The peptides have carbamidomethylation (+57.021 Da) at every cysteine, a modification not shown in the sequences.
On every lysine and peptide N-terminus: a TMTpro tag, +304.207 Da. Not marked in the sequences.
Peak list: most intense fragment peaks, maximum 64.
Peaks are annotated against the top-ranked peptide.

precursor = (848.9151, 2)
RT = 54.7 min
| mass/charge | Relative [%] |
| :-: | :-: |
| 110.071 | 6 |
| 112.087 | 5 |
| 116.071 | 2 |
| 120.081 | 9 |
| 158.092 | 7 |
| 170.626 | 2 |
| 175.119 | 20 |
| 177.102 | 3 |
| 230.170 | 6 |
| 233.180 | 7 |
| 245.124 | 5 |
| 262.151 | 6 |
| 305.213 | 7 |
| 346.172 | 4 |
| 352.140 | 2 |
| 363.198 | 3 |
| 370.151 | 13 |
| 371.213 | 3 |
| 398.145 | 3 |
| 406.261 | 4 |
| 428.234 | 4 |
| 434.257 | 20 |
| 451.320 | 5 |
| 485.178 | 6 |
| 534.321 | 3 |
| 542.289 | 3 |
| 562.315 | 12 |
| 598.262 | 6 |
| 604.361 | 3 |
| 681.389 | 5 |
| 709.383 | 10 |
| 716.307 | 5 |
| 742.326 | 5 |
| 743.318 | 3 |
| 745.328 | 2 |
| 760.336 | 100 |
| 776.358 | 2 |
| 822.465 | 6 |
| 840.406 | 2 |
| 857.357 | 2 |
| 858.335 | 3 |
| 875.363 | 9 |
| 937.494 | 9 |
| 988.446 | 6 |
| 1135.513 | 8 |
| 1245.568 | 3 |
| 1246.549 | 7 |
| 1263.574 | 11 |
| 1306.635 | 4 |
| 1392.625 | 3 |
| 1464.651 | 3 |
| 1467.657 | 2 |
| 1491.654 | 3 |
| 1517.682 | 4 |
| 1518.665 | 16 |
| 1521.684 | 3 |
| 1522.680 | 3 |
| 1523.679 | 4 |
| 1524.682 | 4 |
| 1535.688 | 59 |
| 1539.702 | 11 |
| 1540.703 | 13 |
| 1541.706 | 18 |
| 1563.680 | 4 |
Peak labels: 175.119 [y1 +R]; 262.151 [y2 +S]; 363.198 [y3 +T]; 760.336 [y7]; 875.363 [y8 +D]; 988.446 [y9 +L]; 1135.513 [y10 +F]; 1263.574 [y11 +Q]; 434.257 [b1 +E]; 562.315 [b2 +Q]; 709.383 [b3 +F]; 822.465 [b4 +L]; 937.494 [b5 +D]; 158.092 [y1-17]; 245.124 [y2-17]; 346.172 [y3-17]; 742.326 [y7-18]; 857.357 [y8-18]; 858.335 [y8-17]; 1245.568 [y11-18]; 1246.549 [y11-17]; 406.261 [a1]; 534.321 [a2]; 681.389 [a3]; 840.406 [p-17^2+]; 398.145 [internal GD[Dehydrated]GW]; 112.087 [immonium R-17]; 120.081 [immonium F]; 305.213 [cleaved tag]
Candidate: EQFLDGD[Dehydrated]GWTSR
Match probability: 0.85
Next best: something else (0.15)
Modified residues: dehydration on D7
Formula: C69[13C]7H110N18[15N]2O24
Calculated monoisotopic mass: 1695.8177 Da
Precursor error: -1.2 ppm
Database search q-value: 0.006
Taxon: Homo sapiens
Neutral mass: 1695.816 Da
Residues the ladder does not order: G6-W9

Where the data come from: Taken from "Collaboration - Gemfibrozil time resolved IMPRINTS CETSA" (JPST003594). Species sampled: Homo sapiens. Sample conditions: strain: PC3; fraction: 5. Cleavage enzyme: trypsin. Precursors were fragmented using HCD; instrument: Q Exactive.